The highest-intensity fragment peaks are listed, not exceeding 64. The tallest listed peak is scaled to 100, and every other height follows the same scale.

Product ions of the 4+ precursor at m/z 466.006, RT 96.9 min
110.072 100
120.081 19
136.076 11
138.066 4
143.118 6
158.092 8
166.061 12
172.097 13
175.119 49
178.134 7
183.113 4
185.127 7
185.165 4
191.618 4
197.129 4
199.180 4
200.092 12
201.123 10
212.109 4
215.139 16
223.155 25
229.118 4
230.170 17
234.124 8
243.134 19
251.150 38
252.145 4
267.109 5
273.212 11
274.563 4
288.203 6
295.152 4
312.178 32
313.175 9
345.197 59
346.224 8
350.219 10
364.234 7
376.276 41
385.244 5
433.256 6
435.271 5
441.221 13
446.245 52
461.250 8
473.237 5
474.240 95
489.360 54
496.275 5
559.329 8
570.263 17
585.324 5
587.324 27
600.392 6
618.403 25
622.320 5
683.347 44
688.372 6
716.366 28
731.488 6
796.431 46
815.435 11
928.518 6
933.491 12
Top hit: (tmt)-DELEVIHLIEEHR
Assignment confidence: 0.99
Modifications: a TMT 6/10/11-plex tag on the N-terminus | Chemical formula: C79[13C]4H134N21[15N]O26 | From protein: RNA-binding protein RO60 (RO60, P10155) | Observed mass: 1859.995 Da | Order taken from the database: none
Marked peaks: 110.072 [imm(H)], 158.092 [y(1)-NH3], 175.119 [y(1)], 201.123 [int(EV-CO)], 212.109 [y(3)-H2O++], 215.139 [int(EL-CO)], 223.155 [int(IH-CO)], 229.118 [int(EV)], 230.170 [cleaved tag], 243.134 [int(EL)], 251.150 [int(IH)], 267.109 [int(EH)], 295.152 [y(2)-NH3], 312.178 [y(2)], 345.197 [b(1)], 350.219 [int(VIH)], 364.234 [int(IHL)], 441.221 [y(3)], 446.245 [a(2)], 474.240 [b(2)], 559.329 [a(3)], 570.263 [y(4)], 587.324 [b(3)], 683.347 [y(5)], 688.372 [a(4)], 716.366 [b(4)], 796.431 [y(6)], 815.435 [b(5)], 928.518 [b(6)], 933.491 [y(7)]

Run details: Derived from Homo sapiens. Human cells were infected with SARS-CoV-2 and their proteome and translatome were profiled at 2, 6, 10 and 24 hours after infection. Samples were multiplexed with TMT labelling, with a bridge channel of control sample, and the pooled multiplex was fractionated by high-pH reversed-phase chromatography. Sample conditions: run type: fraction series; material: cells; fraction: 2. For digestion, trypsin was used. Acquisition: HCD on Q Exactive HF.